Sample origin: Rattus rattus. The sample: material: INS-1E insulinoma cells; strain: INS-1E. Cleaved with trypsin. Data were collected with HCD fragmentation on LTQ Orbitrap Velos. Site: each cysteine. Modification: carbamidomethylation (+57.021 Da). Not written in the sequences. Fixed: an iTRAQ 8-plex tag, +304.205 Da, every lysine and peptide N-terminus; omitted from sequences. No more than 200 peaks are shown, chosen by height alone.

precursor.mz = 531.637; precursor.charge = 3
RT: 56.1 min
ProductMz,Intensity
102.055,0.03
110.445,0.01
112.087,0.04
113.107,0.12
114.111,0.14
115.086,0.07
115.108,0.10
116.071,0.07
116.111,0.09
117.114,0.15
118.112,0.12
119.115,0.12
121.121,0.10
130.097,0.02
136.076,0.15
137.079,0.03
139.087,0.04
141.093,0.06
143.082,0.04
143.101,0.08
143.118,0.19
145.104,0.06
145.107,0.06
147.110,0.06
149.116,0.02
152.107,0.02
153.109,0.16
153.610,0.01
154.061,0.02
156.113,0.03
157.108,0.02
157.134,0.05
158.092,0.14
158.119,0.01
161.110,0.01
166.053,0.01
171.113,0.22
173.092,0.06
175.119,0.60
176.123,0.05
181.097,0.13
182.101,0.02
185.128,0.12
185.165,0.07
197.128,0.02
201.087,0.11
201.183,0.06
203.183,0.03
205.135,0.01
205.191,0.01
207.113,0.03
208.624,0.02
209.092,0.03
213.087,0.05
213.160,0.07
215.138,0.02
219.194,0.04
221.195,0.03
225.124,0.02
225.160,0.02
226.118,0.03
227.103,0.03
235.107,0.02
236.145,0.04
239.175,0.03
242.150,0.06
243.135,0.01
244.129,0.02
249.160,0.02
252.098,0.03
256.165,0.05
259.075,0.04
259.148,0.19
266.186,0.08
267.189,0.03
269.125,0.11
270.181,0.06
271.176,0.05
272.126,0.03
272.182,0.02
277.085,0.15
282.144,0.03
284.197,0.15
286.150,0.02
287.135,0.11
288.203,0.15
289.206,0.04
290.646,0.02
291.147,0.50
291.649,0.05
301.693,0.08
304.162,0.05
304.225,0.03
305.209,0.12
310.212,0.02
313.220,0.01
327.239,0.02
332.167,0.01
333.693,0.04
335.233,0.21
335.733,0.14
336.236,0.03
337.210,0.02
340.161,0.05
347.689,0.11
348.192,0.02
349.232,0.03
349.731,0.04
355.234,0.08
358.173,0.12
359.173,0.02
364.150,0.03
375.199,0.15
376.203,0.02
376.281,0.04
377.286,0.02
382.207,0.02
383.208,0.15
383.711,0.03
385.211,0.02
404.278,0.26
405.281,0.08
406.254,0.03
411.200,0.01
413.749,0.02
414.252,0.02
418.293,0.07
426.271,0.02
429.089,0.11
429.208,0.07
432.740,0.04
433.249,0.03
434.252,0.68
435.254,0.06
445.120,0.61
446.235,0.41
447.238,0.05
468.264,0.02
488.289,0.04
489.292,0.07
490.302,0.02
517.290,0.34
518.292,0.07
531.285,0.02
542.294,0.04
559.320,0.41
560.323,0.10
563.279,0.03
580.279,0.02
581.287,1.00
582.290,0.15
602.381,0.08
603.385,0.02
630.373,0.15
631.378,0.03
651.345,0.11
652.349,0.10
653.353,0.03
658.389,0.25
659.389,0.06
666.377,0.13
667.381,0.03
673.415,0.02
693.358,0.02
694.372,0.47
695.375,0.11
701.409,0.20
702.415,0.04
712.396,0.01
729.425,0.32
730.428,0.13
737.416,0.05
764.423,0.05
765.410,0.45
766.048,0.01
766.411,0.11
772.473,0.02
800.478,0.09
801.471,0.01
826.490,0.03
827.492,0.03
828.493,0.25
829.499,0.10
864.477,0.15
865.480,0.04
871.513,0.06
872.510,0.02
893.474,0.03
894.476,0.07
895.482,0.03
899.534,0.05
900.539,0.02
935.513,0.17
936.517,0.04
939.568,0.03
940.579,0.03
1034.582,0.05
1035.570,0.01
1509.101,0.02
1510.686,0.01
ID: EM(ox)LAVAVLAAER, probability 99%
Calculated monoisotopic mass: 1591.8910 Da
Explained intensity: 63%
Bond coverage: 11 of 11
Observed mass: 1591.889 Da
Order not shown by the fragments: none
Fragment annotation:
mz,ion
102.055,E immonium
112.087,R-NH3 immonium
113.107,reporter
114.111,reporter
115.086,int AA-CO
115.108,reporter
116.111,reporter
117.114,reporter
118.112,reporter
119.115,reporter
121.121,reporter
143.082,int AA
143.118,int AV-CO
157.108,y1-H2O
157.134,int LA-CO
158.092,y1-NH3
171.113,int AV
173.092,int AE-CO
175.119,y1
176.123,y1 iso1
185.128,int LA
185.165,int VL-CO
201.087,int AE
213.160,int VL
242.150,int AVA
256.165,int LAA
270.181,int VAV
272.126,int AAE
284.197,int LAV
286.150,y2-H2O
287.135,y2-NH3
304.162,y2
305.209,tag ion
332.167,int M(ox)LA
355.234,int LAVA
358.173,y3-NH3
359.173,y3-NH3 iso1
375.199,y3
376.203,y3 iso1
385.211,int LAAE
406.254,a1
429.208,y4-NH3
434.252,b1
435.254,b1 iso1
446.235,y4
447.238,y4 iso1
517.290,b2-CH4SO
518.292,b2-CH4SO iso1
542.294,y5-NH3
559.320,y5
560.323,y5 iso1
563.279,b2-H2O
581.287,b2
582.290,b2 iso1
630.373,b3-CH4SO
631.378,b3-CH4SO iso1
658.389,y6
659.389,y6 iso1
666.377,a3
667.381,a3 iso1
694.372,b3
695.375,b3 iso1
701.409,b4-CH4SO
702.415,b4-CH4SO iso1
712.396,y7-NH3
729.425,y7
730.428,y7 iso1
737.416,a4
765.410,b4
766.411,b4 iso1
800.478,b5-CH4SO
801.471,b5-CH4SO iso1
828.493,y8
829.499,y8 iso1
864.477,b5
865.480,b5 iso1
871.513,b6-CH4SO
872.510,b6-CH4SO iso1
899.534,y9
900.539,y9 iso1
935.513,b6
936.517,b6 iso1
1034.582,b7
1035.570,b7 iso1